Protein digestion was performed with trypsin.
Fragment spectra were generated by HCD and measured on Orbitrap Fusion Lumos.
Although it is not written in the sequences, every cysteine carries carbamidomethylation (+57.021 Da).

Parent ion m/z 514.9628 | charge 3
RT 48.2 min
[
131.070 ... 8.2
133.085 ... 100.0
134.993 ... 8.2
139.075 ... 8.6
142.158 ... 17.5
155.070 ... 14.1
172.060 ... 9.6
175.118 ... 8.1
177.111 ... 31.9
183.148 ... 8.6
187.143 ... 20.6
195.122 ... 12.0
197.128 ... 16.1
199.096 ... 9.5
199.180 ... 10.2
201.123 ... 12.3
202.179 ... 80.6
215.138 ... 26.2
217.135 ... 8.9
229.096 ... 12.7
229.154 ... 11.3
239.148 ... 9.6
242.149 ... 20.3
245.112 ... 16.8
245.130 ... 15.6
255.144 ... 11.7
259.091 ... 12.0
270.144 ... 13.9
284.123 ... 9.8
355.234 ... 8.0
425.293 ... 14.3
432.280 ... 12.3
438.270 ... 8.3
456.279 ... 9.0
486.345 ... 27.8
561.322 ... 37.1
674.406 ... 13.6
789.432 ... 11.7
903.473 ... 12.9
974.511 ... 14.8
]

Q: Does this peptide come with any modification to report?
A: No, there is none to report.

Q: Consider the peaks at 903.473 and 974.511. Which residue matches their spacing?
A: The match is alanine (A): gap 71.038, residue mass 71.037.

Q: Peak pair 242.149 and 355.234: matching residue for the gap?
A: The gap comes to 113.085. The residue that fits is leucine or isoleucine (L/I), residue mass 113.084.

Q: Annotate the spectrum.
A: 242.149 b3+; 355.234 b4+; 432.280 y4+; 438.270 b5-H2O+; 456.279 b5+; 561.322 y5+; 674.406 y6+; 789.432 y7+; 903.473 y8+; 974.511 y9+

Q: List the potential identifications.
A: GAIITLANDIEATLK
Estimated confidence: 99%
Next best: -